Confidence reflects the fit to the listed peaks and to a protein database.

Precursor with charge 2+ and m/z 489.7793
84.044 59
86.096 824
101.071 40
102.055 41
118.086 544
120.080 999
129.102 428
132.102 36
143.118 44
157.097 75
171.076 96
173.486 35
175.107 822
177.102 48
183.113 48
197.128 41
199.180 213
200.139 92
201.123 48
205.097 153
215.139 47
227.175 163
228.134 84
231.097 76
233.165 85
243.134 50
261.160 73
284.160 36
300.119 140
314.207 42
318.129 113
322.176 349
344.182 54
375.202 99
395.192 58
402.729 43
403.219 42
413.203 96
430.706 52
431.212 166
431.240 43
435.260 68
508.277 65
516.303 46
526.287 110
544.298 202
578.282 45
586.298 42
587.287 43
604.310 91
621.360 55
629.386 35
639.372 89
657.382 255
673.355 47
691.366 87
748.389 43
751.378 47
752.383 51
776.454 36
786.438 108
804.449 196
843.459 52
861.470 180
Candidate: ILSTEIFGV - 0.99
Calculated monoisotopic mass: 977.5433 Da
Error: +0.7 ppm
Share of listed intensity explained: 78%
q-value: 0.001
Protein's organism: Homo sapiens
Measured neutral mass: 977.544 Da
Assigned peaks:
y1	118.086
y2	175.107
y3	322.176
y4	435.260
y7	752.383
b2	227.175
b3	314.207
b5	544.298
b6	657.382
b7	804.449
b8	861.470
y2-H2O	157.097
b5-H2O	526.287
b6-H2O	639.372
b7-H2O	786.438
b8-H2O	843.459
a2	199.180
a5	516.303
a6	629.386
a7	776.454
FG-CO internal	177.102
LS-H2O internal	183.113
LS internal	201.123
FG internal	205.097
EI-CO internal	215.139
TE internal	231.097
IF-CO internal	233.165
EI internal	243.134
IF internal	261.160
STE-H2O internal	300.119
STE internal	318.129
TEI internal	344.182
LSTE internal	431.212
Imm-E-H2O	84.044
Imm-L/I	86.096
Imm-E	102.055
Imm-F	120.080
Looks chimeric with: NLFPGGFQV, charge 2, m/z 489.76; its peaks: b2 228.134, b3 375.202, b6 586.298, y6 604.310, y7 751.378

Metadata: The sample under study is from Homo sapiens. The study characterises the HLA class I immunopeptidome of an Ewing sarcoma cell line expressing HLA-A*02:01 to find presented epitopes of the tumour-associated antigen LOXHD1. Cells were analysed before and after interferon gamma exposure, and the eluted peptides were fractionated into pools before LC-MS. Conditions of this sample: run type: fraction series; strain: SK-N-MC expressing HLA-A*02:01; material: cells; health: Ewing sarcoma; treatment: interferon gamma; dose: 100 IU/mL; time: 24 h; extract: HLA class I peptides (bb7.2 immunoprecipitation); fraction: 1. Peptides analyzed as is, no protease digest. Note that the data were acquired on Orbitrap Fusion with HCD fragmentation.